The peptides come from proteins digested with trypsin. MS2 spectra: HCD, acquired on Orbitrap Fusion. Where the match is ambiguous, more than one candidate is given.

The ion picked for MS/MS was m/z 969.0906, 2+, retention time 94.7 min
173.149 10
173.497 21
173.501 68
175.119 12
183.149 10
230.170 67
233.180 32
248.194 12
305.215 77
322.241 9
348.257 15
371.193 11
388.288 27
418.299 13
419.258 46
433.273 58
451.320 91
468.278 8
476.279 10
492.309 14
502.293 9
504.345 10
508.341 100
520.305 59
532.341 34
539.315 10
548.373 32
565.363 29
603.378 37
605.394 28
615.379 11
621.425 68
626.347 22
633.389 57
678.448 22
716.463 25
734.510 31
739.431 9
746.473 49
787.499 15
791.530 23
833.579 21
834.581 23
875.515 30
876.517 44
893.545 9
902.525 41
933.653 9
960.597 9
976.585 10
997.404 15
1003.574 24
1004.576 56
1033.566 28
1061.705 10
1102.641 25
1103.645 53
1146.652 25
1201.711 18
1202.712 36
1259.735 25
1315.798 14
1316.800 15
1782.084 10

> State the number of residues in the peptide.
The peptide is 12 residues long.

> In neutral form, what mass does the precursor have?
Evaluating 2 × (m/z − 1.00728) gives 1936.167 Da.

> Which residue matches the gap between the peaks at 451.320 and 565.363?
Taking the difference yields 114.043, in agreement with asparagine (N), residue mass 114.043.

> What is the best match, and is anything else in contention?
1) [+304.2071]-QVALADMILINK[+304.2071] - almost certain, 99%

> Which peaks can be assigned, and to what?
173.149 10 none
173.497 21 none
173.501 68 none
175.119 12 none
183.149 10 none
230.170 67 none
233.180 32 none
248.194 12 none
305.215 77 intact tag
322.241 9 none
348.257 15 none
371.193 11 internal-ALAD
388.288 27 none
418.299 13 none
419.258 46 none
433.273 58 b_1
451.320 91 y_1
468.278 8 none
476.279 10 none
492.309 14 none
502.293 9 none
504.345 10 a_2
508.341 100 none
520.305 59 none
532.341 34 b_2
539.315 10 none
548.373 32 none
565.363 29 y_2
603.378 37 b_3
605.394 28 none
615.379 11 none
621.425 68 none
626.347 22 none
633.389 57 none
678.448 22 y_3
716.463 25 b_4
734.510 31 none
739.431 9 none
746.473 49 none
787.499 15 b_5
791.530 23 y_4
833.579 21 none
834.581 23 none
875.515 30 none
876.517 44 none
893.545 9 none
902.525 41 b_6
933.653 9 none
960.597 9 none
976.585 10 none
997.404 15 none
1003.574 24 none
1004.576 56 none
1033.566 28 b_7
1061.705 10 none
1102.641 25 none
1103.645 53 none
1146.652 25 b_8
1201.711 18 none
1202.712 36 none
1259.735 25 b_9
1315.798 14 none
1316.800 15 y_9-H2O
1782.084 10 none

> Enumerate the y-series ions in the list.
y1, y2, y3 and y4.

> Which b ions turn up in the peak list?
b1, b2, b3, b4, b5, b6, b7, b8 and b9.

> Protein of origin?
Zinc-regulated GTPase metalloprotein activator 1 (Zng1, Q99MB4), residues 192 to 203; the same sequence is also encoded elsewhere (other genes: 1).